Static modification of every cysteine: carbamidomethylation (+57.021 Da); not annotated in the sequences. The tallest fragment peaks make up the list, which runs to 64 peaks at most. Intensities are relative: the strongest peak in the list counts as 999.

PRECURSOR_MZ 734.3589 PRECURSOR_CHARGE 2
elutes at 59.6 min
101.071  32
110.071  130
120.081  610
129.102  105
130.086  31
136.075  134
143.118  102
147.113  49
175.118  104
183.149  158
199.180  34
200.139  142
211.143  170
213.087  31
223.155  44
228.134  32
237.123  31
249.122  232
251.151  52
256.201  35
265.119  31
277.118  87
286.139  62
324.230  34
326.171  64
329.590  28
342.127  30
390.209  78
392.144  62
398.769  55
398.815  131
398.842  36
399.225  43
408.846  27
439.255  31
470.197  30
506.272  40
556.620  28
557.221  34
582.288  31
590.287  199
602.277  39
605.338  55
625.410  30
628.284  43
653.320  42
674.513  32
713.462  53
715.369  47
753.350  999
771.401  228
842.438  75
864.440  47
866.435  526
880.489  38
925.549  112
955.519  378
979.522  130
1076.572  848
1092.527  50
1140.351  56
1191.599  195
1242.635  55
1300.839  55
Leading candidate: FEDPLIYAETNR
P(correct): 99%
Mass error: -0.6 ppm
Share of listed intensity explained: 64%
Bonds covered: 8 of 11
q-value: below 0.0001
Species: Schistosoma mansoni
Precursor neutral mass: 1466.703 Da
Order not shown by the fragments: F1-E2, A8-E9, T10-N11
What each peak is: 120.081 immonium F; 136.075 immonium Y; 175.118 y1+; 183.149 internal PL-CO; 211.143 internal PL; 213.087 internal DP; 249.122 a2+; 277.118 b2+; 324.230 internal PLI; 326.171 internal DPL; 342.127 internal EDP; 390.209 y3+; 392.144 b3+; 439.255 internal DPLI; 590.287 y5+; 602.277 b5+; 715.369 b6+; 753.350 y6+; 866.435 y7+; 979.522 y8+; 1076.572 y9+; 1191.599 y10+

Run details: The sample material stems from Schistosoma mansoni. Conditions of this sample: material: esophageal fragment of adult worm; time: adult, 45 days after mouse infection. Digestion of the proteins employed trypsin. Source instrument: Q Exactive HF.